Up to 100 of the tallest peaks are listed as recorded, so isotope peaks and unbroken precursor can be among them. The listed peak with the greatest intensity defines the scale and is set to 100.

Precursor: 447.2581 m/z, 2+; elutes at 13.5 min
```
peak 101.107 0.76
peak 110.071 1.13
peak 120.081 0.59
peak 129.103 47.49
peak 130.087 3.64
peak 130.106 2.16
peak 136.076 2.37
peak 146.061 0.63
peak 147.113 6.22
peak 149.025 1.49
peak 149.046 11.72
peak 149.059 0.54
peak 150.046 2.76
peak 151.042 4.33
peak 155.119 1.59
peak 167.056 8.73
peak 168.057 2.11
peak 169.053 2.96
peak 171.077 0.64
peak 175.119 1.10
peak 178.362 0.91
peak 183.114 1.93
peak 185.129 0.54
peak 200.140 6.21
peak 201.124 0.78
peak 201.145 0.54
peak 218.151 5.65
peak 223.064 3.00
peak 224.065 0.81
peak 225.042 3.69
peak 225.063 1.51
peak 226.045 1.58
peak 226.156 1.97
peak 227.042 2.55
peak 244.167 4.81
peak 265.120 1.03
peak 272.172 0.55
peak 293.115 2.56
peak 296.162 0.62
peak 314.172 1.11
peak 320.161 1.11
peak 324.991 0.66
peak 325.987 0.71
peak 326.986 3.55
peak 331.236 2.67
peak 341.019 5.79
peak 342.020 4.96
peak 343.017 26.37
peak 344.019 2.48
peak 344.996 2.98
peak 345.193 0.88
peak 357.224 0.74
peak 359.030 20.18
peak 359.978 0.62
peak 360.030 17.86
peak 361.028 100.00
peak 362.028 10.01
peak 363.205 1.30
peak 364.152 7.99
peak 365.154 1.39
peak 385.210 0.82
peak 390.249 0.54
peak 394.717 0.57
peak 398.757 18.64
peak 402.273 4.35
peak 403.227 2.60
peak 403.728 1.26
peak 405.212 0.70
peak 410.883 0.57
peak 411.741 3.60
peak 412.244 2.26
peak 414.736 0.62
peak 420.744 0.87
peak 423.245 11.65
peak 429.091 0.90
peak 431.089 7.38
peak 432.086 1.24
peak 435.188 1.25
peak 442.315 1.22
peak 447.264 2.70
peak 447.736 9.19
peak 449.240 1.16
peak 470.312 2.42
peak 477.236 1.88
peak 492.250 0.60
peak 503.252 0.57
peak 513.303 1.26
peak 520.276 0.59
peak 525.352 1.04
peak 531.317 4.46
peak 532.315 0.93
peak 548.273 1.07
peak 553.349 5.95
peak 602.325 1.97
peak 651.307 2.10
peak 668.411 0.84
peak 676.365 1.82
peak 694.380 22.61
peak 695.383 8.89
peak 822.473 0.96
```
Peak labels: y1 at 147.113 | y2 at 218.151 | y3 at 331.236 | y4 at 402.273 | y5 at 531.317 | y6 at 694.380 | y7 at 822.473 | y7^2 at 411.741 | b2 at 200.140 | b3 at 363.205 | b4 at 492.250 | b6 at 676.365 | y1-18 at 129.103 | y1-17 at 130.087 | y2-17 at 201.124 | y5-18 at 513.303 | y7-17^2 at 403.227 | b2-17 at 183.114 | b3-18 at 345.193 | parent^2 at 447.264 | immonium K at 101.107 | immonium Y at 136.076 | y1-18+i at 130.106 | b2+i at 201.145 | y7-17^2+i at 403.728 | y7^2+i at 412.244 | y6+i at 695.383
Candidate sequences:
1. AKYEALAK - very high
Chemical formula: C41H68N10O12; Mass error: -0.2 ppm; Matched intensity: 28%; Bond coverage: 7 of 7; Protein's organism: Homo sapiens

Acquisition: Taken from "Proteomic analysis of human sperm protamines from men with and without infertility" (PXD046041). In terms of species, the sample is from Homo sapiens. Peptides were produced with trypsin as the protease. The data come from Orbitrap Fusion Lumos.